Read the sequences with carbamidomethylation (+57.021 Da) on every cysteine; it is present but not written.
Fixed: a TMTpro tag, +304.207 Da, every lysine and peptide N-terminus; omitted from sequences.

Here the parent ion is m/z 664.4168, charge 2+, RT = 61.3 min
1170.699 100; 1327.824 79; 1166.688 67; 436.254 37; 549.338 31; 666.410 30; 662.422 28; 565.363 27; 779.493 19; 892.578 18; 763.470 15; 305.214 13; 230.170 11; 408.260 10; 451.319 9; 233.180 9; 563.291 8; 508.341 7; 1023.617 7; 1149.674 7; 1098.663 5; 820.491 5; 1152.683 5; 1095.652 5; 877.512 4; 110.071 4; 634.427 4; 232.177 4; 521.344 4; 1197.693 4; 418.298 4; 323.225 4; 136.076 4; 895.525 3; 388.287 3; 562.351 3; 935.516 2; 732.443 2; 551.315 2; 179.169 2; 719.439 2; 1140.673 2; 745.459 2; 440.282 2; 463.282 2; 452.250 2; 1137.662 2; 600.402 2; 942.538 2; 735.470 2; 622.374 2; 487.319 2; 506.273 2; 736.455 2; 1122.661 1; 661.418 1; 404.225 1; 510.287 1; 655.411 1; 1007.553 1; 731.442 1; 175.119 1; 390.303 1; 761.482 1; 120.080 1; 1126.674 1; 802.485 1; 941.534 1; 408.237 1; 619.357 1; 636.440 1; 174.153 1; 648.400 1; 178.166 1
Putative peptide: MLLTGGK (0.99)
PTMs: only the fixed ones; Elemental formula: C47[13C]14H108N10[15N]4O15S; Precursor mass error: +0.0 ppm; Matched intensity: 53%; Backbone bonds with an ion: 6 of 6; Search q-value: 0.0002
Matched peaks:
y1	451.319
y2	508.341
y3	565.363
y4	666.410
y5	779.493
y6	892.578
b1	436.254
b2	549.338
b3	662.422
b4	763.470
b5	820.491
b6	877.512
y4-H2O	648.400
y5-H2O	761.482
b4-H2O	745.459
b5-H2O	802.485
a1	408.260
a2	521.344
a3	634.427
a4	735.470
parent-H2O^2	655.411
parent	1327.824
tag ion	305.214

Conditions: Sample origin: Rattus norvegicus. Sample conditions: material: hippocampus; time: aged (70 weeks old at start); tmt mix: ethanol gavage and water gavage rats; fraction: 23. Digested with trypsin. The experiment used Q Exactive HF as its mass spectrometer.